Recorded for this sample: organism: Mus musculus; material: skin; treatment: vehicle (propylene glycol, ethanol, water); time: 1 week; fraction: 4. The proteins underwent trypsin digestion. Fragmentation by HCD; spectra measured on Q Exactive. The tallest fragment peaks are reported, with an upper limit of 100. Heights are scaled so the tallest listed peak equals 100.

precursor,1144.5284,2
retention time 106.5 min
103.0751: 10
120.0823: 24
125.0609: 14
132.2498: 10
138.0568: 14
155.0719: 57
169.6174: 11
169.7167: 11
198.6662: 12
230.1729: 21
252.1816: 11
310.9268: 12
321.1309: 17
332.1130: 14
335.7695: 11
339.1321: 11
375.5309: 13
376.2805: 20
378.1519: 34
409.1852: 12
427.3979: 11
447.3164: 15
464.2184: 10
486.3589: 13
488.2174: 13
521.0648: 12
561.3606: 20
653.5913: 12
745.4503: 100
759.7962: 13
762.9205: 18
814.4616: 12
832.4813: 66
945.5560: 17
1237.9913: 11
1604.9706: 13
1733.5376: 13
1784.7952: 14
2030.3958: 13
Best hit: [+42.0106]-MFGAGDEDDTDFLSPSGGAK[+229.1629] (90%)
Elemental formula: C95[13C]4H147N22[15N]O37S
Calculated monoisotopic mass: 2287.0153 Da
Precursor error: +11.8 ppm
Share of listed intensity explained: 49%
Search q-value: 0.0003
Protein: FK506-binding protein 15 (Fkbp15, Q6P9Q6)
Protein positions: 1-20
Neutral mass: 2287.042 Da
Residues whose order the peaks leave open: M1-F2, A4-F12, P15-S16
Fragment annotation:
745.4503,y_6
832.4813,y_7
378.1519,b_3
120.0823,imm(F)
230.1729,whole tag
376.2805,y_1
561.3606,y_4
321.1309,b_2
945.5560,y_8
447.3164,y_2
332.1130,internal DDT
814.4616,y_7-H2O